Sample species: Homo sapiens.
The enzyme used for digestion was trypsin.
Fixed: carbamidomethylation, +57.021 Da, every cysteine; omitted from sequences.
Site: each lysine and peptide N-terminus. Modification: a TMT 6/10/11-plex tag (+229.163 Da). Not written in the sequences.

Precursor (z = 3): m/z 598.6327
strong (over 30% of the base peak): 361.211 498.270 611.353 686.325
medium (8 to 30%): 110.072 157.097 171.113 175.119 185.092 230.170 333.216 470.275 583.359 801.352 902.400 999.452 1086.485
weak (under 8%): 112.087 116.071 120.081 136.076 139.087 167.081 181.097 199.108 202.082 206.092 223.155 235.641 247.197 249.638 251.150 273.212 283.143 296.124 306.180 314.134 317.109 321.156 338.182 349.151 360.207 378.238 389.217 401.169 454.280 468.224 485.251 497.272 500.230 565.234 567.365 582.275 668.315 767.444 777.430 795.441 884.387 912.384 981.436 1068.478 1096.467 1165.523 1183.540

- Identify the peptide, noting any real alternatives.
  - MHLPSPTDSNFYR, very high

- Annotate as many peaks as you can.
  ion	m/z
H immonium	110.07
R-NH3 immonium	112.09
F immonium	120.08
Y immonium	136.08
internal-PS-CO	157.10
internal-PS-H2O	167.08
internal-PT-CO	171.11
y(1)+	175.12
internal-PT-H2O	181.10
internal-PS	185.09
internal-PT	199.11
internal-SN	202.08
internal-HL-CO	223.16
tag ion	230.17
b(2)++	249.64
internal-HL	251.15
internal-PTD-H2O	296.12
b(3)++	306.18
internal-PTD	314.13
internal-DSN	317.11
y(2)-NH3+	321.16
a(1)+	333.22
y(2)+	338.18
internal-SNF	349.15
b(1)+	361.21
b(5)-H2O++	389.22
internal-SPTD	401.17
y(3)-NH3+	468.22
a(2)+	470.28
y(3)+	485.25
b(7)++	497.27
b(2)+	498.27
y(8)++	500.23
a(3)+	583.36
b(3)+	611.35
y(5)-H2O+	668.32
y(5)+	686.33
a(5)+	767.44
b(5)-H2O+	777.43
b(5)+	795.44
y(6)+	801.35
y(7)-H2O+	884.39
y(7)+	902.40
y(8)-H2O+	981.44
y(8)+	999.45
y(9)-H2O+	1068.48
y(9)+	1086.49
y(10)-H2O+	1165.52
y(10)+	1183.54

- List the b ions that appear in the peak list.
  b1, b2, b3, b5 and b7.

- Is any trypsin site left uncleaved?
  Zero.

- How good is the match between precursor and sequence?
  The error is -0.4 ppm, given a calculated m/z of 598.6329.